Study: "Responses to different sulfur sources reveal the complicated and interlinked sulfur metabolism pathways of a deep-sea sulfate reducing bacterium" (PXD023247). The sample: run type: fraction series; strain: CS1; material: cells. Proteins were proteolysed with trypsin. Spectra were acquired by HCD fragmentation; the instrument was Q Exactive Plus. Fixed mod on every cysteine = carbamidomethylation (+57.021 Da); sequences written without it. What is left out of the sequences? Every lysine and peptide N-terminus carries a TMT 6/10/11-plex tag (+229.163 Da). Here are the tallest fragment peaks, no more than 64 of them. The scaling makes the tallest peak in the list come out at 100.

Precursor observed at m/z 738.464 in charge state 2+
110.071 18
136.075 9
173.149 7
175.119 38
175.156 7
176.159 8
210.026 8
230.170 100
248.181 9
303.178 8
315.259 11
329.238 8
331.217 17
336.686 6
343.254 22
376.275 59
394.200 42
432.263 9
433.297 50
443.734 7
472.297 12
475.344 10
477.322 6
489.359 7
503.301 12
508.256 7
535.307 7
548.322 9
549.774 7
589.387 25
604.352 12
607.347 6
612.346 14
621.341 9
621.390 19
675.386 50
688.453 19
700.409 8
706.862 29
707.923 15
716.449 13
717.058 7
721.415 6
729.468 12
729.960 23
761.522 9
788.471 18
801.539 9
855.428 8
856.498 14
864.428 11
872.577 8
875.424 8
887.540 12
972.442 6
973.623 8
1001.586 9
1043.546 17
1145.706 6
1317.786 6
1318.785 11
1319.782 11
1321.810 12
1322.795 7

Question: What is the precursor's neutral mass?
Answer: By the relation M = (m/z − 1.00728) × 2, M is 1474.913 Da.

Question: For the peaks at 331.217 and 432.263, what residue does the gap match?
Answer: That is a gap of 101.046, so it matches threonine (T) (residue mass 101.048).

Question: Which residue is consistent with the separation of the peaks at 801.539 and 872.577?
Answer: It works out to 71.038, which fits alanine (A) (residue mass 71.037).

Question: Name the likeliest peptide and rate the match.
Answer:
* TTATAIVNVK: 99%

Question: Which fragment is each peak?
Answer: 230.170 = whole tag, 331.217 = b1, 376.275 = y1, 432.263 = b2, 475.344 = y2, 503.301 = b3, 589.387 = y3, 604.352 = b4, 675.386 = b5, 688.453 = y4, 788.471 = b6, 801.539 = y5, 872.577 = y6, 887.540 = b7, 973.623 = y7, 1001.586 = b8, 1145.706 = y9